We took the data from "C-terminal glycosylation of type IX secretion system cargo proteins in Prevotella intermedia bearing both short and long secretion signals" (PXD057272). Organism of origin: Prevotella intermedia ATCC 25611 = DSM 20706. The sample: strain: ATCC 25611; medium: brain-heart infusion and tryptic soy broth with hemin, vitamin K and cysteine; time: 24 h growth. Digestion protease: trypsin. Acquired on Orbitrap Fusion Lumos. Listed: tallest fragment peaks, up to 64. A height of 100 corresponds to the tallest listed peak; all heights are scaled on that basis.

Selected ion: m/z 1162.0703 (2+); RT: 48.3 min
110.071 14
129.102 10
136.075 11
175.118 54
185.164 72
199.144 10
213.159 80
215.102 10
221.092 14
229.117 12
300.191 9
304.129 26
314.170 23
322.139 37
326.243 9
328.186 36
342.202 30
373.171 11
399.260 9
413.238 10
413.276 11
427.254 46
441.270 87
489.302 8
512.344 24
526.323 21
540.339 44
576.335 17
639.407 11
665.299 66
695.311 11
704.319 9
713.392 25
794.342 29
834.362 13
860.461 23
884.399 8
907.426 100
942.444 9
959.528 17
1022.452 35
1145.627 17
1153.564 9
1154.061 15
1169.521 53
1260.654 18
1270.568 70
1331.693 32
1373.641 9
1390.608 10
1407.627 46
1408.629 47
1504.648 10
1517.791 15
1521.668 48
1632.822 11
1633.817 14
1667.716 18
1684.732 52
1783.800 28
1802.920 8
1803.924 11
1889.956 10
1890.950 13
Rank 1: VILDVVYNHTFDIEGGNFDR [confident, 99%]
Mods: none
Formula: C105H155N27O33
Theoretical neutral mass: 2322.1281 Da
Precursor error: -0.9 ppm
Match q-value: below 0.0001
Peak assignments:
imm. H	110.071
imm. Y	136.075
y1	175.118
a2	185.164
internal VV	199.144
b2	213.159
internal DV	215.102
internal LD	229.117
internal DVV	314.170
b3	326.243
internal LDV	328.186
internal ILD	342.202
a4	413.276
internal LDVV	427.254
b4	441.270
a5	512.344
b5	540.339
b6	639.407
y6	665.299
y12-H2O^2	695.311
y12^2	704.319
y7	794.342
y14-NH3^2	834.362
y8	907.426
y9	1022.452
precursor-NH3^2	1153.564
precursor-NH3^2 M+1	1154.061
y10	1169.521
y11	1270.568
y12-NH3	1390.608
y12	1407.627
y12 M+1	1408.629
y13-NH3	1504.648
y13	1521.668
y14-NH3	1667.716
y14	1684.732
y15	1783.800